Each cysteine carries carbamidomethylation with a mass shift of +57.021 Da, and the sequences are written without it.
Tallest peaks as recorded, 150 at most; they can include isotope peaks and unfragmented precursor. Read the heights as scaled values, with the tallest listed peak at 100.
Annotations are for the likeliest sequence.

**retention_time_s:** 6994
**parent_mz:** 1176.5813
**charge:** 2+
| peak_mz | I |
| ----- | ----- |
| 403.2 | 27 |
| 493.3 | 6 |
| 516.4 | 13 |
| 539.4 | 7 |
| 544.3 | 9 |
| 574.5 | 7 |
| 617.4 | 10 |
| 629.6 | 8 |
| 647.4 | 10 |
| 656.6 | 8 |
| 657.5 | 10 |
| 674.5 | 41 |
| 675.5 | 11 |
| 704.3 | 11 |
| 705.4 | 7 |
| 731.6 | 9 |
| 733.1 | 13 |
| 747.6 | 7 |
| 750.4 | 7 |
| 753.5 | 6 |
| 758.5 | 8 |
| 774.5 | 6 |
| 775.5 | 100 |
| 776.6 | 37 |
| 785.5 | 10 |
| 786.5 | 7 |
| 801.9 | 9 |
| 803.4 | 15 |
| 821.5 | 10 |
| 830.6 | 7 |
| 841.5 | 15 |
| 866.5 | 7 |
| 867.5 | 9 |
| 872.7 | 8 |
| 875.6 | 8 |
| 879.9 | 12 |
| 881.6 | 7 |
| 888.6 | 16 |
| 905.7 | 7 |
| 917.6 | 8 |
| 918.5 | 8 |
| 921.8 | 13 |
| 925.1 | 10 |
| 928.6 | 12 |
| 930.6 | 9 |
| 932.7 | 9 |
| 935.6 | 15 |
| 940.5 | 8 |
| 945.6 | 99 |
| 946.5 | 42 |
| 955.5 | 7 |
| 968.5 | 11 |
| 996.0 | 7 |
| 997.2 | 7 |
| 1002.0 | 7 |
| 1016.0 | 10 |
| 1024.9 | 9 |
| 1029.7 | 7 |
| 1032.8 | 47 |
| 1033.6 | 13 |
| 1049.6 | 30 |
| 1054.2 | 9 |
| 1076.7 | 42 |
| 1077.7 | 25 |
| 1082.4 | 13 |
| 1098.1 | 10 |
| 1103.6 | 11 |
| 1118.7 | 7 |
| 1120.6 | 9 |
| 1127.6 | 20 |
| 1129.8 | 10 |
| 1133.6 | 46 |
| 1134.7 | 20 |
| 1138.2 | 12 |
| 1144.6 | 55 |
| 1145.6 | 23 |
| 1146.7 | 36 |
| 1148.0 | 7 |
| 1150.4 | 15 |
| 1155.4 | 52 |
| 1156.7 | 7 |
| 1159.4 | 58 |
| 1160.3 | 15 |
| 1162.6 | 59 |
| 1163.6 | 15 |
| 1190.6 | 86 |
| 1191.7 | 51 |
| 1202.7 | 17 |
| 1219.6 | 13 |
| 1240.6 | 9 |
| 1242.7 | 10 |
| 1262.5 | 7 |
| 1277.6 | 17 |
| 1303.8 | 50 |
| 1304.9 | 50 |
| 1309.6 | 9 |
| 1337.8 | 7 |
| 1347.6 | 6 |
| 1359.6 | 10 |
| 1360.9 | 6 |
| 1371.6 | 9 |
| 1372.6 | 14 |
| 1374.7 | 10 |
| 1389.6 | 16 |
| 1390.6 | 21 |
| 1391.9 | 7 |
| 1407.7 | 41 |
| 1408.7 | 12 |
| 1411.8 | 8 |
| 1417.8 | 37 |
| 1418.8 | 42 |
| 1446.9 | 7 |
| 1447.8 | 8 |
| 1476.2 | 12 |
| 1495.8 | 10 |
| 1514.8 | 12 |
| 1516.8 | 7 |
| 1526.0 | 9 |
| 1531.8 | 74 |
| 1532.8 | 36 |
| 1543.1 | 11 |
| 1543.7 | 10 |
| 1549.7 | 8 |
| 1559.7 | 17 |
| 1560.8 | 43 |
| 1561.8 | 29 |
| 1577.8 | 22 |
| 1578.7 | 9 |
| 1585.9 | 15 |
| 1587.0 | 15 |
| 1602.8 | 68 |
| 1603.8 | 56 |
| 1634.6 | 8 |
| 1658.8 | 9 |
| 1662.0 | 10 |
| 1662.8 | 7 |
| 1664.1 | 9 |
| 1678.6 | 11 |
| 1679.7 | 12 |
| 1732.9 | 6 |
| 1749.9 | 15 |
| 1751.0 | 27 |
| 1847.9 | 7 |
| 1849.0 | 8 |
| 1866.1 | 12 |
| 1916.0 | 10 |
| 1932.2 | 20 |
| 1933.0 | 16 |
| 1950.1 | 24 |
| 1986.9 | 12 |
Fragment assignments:
403.2  y4
516.4  y5 +L
617.4  y6 +T
674.5  y7 +G
775.5  y8 +T
888.6  y9 +I
945.6  y10 +G
1076.7  y11 +M
1133.6  y12 +G
1190.6  y13 +G
1303.8  y14 +L
1417.8  y15 +N
1531.8  y16 +N
1602.8  y17 +A
1749.9  y18 +F
875.6  y18++
968.5  y20++ +AD
750.4  b7
821.5  b8 +A
935.6  b9 +N
1049.6  b10 +N
1162.6  b11 +L
1219.6  b12 +G
1407.7  b14 +GM
1577.8  b16 +GI
1950.1  b20
1514.8  y16-NH3
1732.9  y18-NH3
866.5  y18-H2O++
1847.9  y19-NH3
803.4  b8-H2O
1144.6  b11-H2O
1202.7  b12-NH3
1389.6  b14-H2O
1390.6  b14-NH3
1559.7  b16-H2O
675.5  y7 iso1
776.6  y8 iso1
946.5  y10 iso1
1077.7  y11 iso1
1134.7  y12 iso1
1163.6  b11 iso1
1191.7  y13 iso1
1304.9  y14 iso1
1408.7  b14 iso1
1532.8  y16 iso1
1578.7  b16 iso1
1603.8  y17 iso1
1849.0  y19-NH3 iso1
Call: STVEADFANNLGGMGITGTLAANK
Confidence: confident
PTMs: none; Molecular formula: C99H162N28O36S; Calculated monoisotopic mass: 2351.1427 Da; Backbone bonds with an ion: 16 of 23; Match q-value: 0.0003; Taxon: Bacillus subtilis; Measured neutral mass: 2351.148 Da; Order not fixed by the main ion series: S1-E4, A5-D6, A21-K24

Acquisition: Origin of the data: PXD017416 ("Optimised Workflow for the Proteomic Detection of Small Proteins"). The sample comes from Bacillus subtilis subsp. subtilis str. 168. Conditions of this sample: strain: 168 trp+; material: cells; extract: Lys-C digest; method: LTQ Orbitrap Elite, CID. Ion dissociation was performed by CID. Low-resolution MS/MS; allow 0.5 m/z on fragment masses.